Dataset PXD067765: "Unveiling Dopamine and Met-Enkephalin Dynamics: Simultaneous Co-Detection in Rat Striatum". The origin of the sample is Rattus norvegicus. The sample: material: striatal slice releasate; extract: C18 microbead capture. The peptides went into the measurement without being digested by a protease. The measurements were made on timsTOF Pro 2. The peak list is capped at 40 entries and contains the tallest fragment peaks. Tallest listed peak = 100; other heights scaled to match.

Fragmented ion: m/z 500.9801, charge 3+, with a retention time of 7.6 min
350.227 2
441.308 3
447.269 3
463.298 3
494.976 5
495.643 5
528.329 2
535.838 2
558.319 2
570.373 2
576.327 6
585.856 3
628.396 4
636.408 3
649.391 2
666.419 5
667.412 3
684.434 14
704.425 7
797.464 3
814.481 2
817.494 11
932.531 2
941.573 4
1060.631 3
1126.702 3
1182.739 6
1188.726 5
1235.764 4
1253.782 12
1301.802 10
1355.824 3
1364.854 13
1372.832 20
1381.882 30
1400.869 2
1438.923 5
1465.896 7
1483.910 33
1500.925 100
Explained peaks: b4 441.308, b8^2 463.298, precursor-18^3 494.976, y5-18 558.319, y5 576.327, y10-18^2 585.856, b6-18 666.419, b6-17 667.412, b6 684.434, y6 704.425, y7 817.494, y8 932.531, y9 1060.631, b10 1182.739, y10 1188.726, b11-18 1235.764, b11 1253.782, y11 1301.802, y12-17 1355.824, b12-17 1364.854, y12 1372.832, b12 1381.882, precursor 1500.925
Proposed sequence: KALKKDLKEKAKT (prob. 0.99)
Mass error: -14.3 ppm
Backbone bonds with an ion: 11 of 12
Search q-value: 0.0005
Protein's organism: Rattus norvegicus
Residues whose order the peaks leave open: E9-K10